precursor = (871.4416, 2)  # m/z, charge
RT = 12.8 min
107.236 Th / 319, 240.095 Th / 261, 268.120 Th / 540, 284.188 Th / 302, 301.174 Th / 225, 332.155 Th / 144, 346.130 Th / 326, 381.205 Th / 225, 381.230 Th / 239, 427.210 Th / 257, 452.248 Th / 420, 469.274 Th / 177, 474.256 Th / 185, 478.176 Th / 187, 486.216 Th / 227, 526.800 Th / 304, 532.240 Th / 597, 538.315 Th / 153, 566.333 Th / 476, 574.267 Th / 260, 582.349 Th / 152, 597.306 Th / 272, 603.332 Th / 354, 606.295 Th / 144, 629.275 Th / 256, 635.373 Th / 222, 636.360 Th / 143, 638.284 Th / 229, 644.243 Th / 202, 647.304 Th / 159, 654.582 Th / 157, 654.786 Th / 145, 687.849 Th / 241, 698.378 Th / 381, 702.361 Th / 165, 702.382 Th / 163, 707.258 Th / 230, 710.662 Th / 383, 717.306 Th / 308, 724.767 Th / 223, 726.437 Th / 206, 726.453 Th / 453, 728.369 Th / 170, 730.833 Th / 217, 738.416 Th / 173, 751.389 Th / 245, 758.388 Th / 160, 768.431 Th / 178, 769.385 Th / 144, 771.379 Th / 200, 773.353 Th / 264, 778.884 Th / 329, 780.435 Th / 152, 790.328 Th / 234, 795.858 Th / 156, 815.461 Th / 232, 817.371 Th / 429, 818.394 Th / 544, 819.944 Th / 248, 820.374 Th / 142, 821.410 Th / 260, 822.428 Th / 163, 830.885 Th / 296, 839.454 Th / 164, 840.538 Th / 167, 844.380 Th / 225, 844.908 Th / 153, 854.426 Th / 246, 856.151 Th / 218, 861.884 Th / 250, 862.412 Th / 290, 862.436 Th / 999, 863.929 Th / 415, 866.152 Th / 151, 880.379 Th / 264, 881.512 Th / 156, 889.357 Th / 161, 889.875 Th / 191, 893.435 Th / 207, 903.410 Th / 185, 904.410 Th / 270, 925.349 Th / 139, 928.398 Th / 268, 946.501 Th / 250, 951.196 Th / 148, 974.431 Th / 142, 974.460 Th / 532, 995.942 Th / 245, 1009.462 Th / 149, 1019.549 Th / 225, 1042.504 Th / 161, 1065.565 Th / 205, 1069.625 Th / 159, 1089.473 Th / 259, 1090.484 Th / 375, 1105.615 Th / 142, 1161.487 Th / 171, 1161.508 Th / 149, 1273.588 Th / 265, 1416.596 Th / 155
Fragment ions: [(532.240, "y4"), (790.328, "y6 +EE"), (903.410, "y7 +I"), (974.460, "y8 +A"), (1089.473, "y9 +D"), (1273.588, "y11 +LA"), (778.884, "y14 2+ +VIA"), (469.274, "b4"), (582.349, "b5 +L"), (768.431, "b7 +AD"), (839.454, "b8 +A"), (381.205, "b3-NH3"), (452.248, "b4-NH3"), (635.373, "b6-H2O"), (636.360, "b6-NH3"), (751.389, "b7-NH3"), (822.428, "b8-NH3"), (862.436, "precursor-H2O 2+")]
Plausible peptides:
  (cam)-QVIALADAIEENQDR: fairly high, 85%
Molecular formula: C72H120N22O28 | Theoretical neutral mass: 1740.8642 Da | Precursor mass error: +2.5 ppm | Bond coverage: 8 of 14 | Protein match: Protein PTHB1 (Bbs9, Q811G0) | Residues whose order the peaks leave open: V2-A4, N12-R15

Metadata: The sample analysed here came from Mus musculus. Experimental condition: method: nanoLC-MS/MS, timsTOF Pro. The peptides result from digestion with trypsin.